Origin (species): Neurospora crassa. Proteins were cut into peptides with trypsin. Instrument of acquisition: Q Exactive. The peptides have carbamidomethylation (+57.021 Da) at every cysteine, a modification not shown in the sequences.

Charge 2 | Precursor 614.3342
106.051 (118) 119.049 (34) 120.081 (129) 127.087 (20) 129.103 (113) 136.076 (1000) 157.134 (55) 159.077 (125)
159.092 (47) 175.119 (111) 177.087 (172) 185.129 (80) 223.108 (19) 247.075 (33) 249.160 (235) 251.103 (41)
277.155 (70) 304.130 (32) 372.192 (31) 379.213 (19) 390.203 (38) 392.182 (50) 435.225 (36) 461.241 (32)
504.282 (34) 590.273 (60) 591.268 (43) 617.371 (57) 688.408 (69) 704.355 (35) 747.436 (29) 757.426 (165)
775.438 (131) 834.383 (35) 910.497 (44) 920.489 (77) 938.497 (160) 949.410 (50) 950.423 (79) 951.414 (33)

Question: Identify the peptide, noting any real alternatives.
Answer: KVEFLASYLAS
Confidence in the match: 99%

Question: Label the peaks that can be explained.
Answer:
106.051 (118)[y1] 119.049 (34)[?] 120.081 (129)[Imm-F] 127.087 (20)[?] 129.103 (113)[?] 136.076 (1000)[Imm-Y] 157.134 (55)[internal LA-CO] 159.077 (125)[y2-H2O]
159.092 (47)[?] 175.119 (111)[?] 177.087 (172)[y2] 185.129 (80)[internal LA] 223.108 (19)[internal SY-CO] 247.075 (33)[?] 249.160 (235)[internal YL-CO] 251.103 (41)[internal SY]
277.155 (70)[internal YL] 304.130 (32)[?] 372.192 (31)[internal EFL-H2O] 379.213 (19)[b7-H2O^2+] 390.203 (38)[internal EFL] 392.182 (50)[?] 435.225 (36)[y4-H2O] 461.241 (32)[b8-NH3^2+]
504.282 (34)[b4] 590.273 (60)[?] 591.268 (43)[?] 617.371 (57)[b5] 688.408 (69)[b6] 704.355 (35)[?] 747.436 (29)[?] 757.426 (165)[b7-H2O]
775.438 (131)[b7] 834.383 (35)[?] 910.497 (44)[?] 920.489 (77)[b8-H2O] 938.497 (160)[b8] 949.410 (50)[?] 950.423 (79)[?] 951.414 (33)[?]

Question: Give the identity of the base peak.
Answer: m/z 136.076 corresponds to Imm-Y, i.e. the immonium ion of tyrosine.

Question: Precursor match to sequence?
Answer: -0.7 ppm, based on a calculated m/z of 614.3346.

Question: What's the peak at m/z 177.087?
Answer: Peak m/z 177.087 -> y2: the last 2 residues (AS), charge 1+.